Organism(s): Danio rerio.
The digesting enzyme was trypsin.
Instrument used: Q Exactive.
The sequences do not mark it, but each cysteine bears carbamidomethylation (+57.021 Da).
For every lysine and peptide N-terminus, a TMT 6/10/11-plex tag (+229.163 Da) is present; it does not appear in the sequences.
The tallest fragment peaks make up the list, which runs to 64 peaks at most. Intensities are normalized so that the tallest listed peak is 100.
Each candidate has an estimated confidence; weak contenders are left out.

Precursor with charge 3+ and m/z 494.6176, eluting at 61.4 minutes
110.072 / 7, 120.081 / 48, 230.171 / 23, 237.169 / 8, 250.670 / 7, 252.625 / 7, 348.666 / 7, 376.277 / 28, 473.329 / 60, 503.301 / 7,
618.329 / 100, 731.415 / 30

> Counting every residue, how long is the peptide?
A total of 9 residues.

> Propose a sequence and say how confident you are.
1. SSVDLFMPK | almost certain

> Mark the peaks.
  120.081 F immonium
  230.171 tag ion
  237.169 y2++
  376.277 y1+
  473.329 y2+
  503.301 b3+
  618.329 b4+
  731.415 b5+